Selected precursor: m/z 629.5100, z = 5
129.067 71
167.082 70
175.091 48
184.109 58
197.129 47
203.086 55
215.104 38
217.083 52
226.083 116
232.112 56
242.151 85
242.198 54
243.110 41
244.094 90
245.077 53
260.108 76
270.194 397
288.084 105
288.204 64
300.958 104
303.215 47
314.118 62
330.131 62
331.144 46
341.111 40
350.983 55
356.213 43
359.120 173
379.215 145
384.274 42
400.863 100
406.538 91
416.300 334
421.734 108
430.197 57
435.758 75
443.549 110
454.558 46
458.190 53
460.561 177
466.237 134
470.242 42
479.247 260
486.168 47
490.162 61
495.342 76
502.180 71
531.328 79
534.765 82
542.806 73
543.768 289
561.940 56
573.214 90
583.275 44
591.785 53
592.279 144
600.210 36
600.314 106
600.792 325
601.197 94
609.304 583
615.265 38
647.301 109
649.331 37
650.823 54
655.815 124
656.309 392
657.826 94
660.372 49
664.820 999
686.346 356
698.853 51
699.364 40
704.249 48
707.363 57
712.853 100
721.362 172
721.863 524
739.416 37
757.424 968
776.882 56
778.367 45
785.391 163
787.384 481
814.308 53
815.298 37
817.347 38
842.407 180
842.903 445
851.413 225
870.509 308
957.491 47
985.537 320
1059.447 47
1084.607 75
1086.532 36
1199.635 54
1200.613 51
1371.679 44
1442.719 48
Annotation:
129.07 → internal AG
175.09 → internal MA-CO
203.09 → internal MA
215.10 → internal DV
217.08 → internal SE
226.08 → internal EN-H2O
232.11 → internal QM-CO
242.15 → internal QI
242.20 → a2
243.11 → internal NQ
244.09 → internal EN
245.08 → internal DE
260.11 → internal QM
270.19 → b2
288.08 → internal GDD
303.22 → y2
330.13 → internal DDV
331.14 → internal QMA
341.11 → internal DEN-H2O
356.21 → b6(2+)
359.12 → internal DEN
379.22 → y6(2+)
400.86 → b10(3+)
416.30 → y3
421.73 → b7(2+)
435.76 → y7(2+)
443.55 → b11(3+)
470.24 → b8-H2O(2+)
479.25 → b8(2+)
490.16 → internal MDEN
495.34 → b4
531.33 → y4
534.77 → b9-H2O(2+)
542.81 → y9(2+)
543.77 → b9(2+)
591.79 → b10-H2O(2+)
592.28 → b10-NH3(2+)
600.31 → y10(2+)
600.79 → b10(2+)
655.82 → b11-H2O(2+)
656.31 → b11-NH3(2+)
660.37 → y5
664.82 → b11(2+)
686.35 → y12(2+)
712.85 → b12-NH3(2+)
721.36 → b12(2+)
721.86 → y13(2+)
739.42 → y6-H2O
757.42 → y6
776.88 → b13-NH3(2+)
785.39 → b13(2+)
787.38 → y14(2+)
842.41 → b14-NH3(2+)
842.90 → y15-NH3(2+)
851.41 → y15(2+)
870.51 → y7
957.49 → b8
985.54 → y8
1084.61 → y9
1086.53 → b9
1199.64 → y10
1371.68 → y12
1442.72 → y13
Interpretation: RLPKSEMDENQIQMAGDDVDLPEDLRK selected as M+1
Estimated probability: 90%
Modified residues: none | Calculated monoisotopic mass: 3141.5071 Da | Share of listed intensity explained: 78% | Source protein: Complexin-4 (CPLX4, Q7Z7G2) | Protein positions: 82-108 | Taxon: Homo sapiens

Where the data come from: The biological source of the sample is Homo sapiens. Acquired with HCD fragmentation.